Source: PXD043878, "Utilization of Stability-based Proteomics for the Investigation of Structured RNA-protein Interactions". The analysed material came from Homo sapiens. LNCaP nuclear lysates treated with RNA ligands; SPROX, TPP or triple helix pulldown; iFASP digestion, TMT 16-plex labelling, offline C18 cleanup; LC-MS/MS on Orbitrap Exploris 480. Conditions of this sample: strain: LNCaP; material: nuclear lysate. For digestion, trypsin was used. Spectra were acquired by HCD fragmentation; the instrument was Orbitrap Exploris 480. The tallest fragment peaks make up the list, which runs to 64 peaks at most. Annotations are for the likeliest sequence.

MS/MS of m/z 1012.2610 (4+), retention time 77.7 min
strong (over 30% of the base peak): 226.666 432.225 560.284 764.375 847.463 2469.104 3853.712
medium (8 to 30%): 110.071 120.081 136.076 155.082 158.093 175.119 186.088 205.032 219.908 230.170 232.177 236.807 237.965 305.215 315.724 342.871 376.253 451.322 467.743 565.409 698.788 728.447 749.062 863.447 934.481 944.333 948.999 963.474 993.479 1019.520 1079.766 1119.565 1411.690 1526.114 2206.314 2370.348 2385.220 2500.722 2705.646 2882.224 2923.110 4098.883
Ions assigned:
- 136.076: imm. Y
- 158.093: y1-NH3
- 175.119: y1
- 305.215: whole tag
- 376.253: b1
- 764.375: b5
- 847.463: y7
- 863.447: b6
- 934.481: b7
- 948.999: y15²⁺
- 1019.520: y9
- 1119.565: b9
Proposed peptides: {"[+304.2071]-AEGSDVANAVLDGADCIMLSGETAK[+304.2071]GDYPLEAVR": "90%"}
Molecular formula: C160[13C]14H283N41[15N]4O60S2 | Share of listed intensity explained: 29% | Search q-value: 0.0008 | Protein match: Pyruvate kinase PKM (PKM, P14618) | Taxon: Homo sapiens | Precursor neutral mass: 4045.015 Da | Residues the ladder does not order: E2-D5, N8-A9, V10-L19, S20-K25, G26-D27, Y28-V33